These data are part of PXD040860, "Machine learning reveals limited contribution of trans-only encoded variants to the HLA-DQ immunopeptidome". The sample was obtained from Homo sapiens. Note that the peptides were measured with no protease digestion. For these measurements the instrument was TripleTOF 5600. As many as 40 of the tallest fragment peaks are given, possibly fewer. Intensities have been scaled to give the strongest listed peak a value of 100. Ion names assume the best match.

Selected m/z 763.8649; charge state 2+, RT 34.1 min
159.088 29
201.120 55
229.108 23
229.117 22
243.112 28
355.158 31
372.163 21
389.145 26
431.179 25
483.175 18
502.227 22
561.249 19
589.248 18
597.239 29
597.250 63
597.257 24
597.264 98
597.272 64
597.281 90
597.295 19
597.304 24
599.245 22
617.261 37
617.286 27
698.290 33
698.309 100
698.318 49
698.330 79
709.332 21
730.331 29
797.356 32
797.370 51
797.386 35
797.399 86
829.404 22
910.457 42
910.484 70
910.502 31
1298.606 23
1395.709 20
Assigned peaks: 243.112 [y2+] | 372.163 [y3+] | 597.264 [y5+] | 698.309 [y6+] | 797.386 [y7+] | 910.457 [y8+] | 1298.606 [y11+] | 229.117 [b2+] | 431.179 [b4+] | 617.261 [b5+] | 730.331 [b6+] | 829.404 [b7+] | 483.175 [y4-NH3+] | 597.281 [y10-H2O++] | 599.245 [b5-H2O+] | 201.120 [a2+] | 355.158 [PQE internal] | 389.145 [SDW internal] | 502.227 [LSDW internal]
Peptide: DLSDWLVTPQESH - very high, 99%
Modified residues: none
Chemical formula: C67H99N17O24
Monoisotopic mass: 1525.7049 Da
Matched intensity: 48%
Bond coverage: 8 of 12
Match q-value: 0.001
Taxon: Homo sapiens
Observed mass: 1525.715 Da
Order not fixed by the main ion series: D1-L2, S3-D4, P9-Q10, S12-H13